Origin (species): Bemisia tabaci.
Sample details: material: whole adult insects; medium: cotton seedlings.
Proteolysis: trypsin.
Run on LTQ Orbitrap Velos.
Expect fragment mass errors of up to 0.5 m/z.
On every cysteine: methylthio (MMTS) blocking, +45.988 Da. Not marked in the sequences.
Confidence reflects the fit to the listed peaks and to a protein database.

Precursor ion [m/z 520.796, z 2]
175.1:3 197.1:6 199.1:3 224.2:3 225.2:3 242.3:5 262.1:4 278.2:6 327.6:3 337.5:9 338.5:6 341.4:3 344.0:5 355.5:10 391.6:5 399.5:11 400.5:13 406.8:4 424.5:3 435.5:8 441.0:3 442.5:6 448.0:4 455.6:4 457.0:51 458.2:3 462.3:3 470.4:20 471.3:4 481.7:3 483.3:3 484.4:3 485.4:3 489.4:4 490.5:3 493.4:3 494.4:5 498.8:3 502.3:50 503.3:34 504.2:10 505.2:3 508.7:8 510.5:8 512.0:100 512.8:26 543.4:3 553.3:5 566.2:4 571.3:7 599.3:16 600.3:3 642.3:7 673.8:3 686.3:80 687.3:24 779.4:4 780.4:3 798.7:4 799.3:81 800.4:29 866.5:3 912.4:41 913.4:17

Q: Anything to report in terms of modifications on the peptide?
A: No, there is none to report.

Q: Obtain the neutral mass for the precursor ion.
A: Take the m/z, subtract 1.00728, multiply what remains by 2, and you get 1039.577 Da.

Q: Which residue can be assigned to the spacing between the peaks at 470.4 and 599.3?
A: It works out to 128.9, which fits glutamate (E) (residue mass 129.0).

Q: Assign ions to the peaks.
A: 175.1 = y1, 262.1 = y2, 470.4 = y4, 599.3 = y5, 686.3 = y6, 799.3 = y7, 400.5 = y7^2+, 912.4 = y8, 457.0 = y8^2+, 242.3 = b2, 355.5 = b3, 442.5 = b4, 571.3 = b5, 642.3 = b6, 779.4 = b7, 866.5 = b8, 224.2 = b2-H2O, 553.3 = b5-H2O, 512.0 = prec-H2O^2+, 471.3 = y4 isotope, 600.3 = y5 isotope, 687.3 = y6 isotope, 800.4 = y7 isotope, 913.4 = y8 isotope

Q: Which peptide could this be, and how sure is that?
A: KLISEAHSR (confidence 0.99)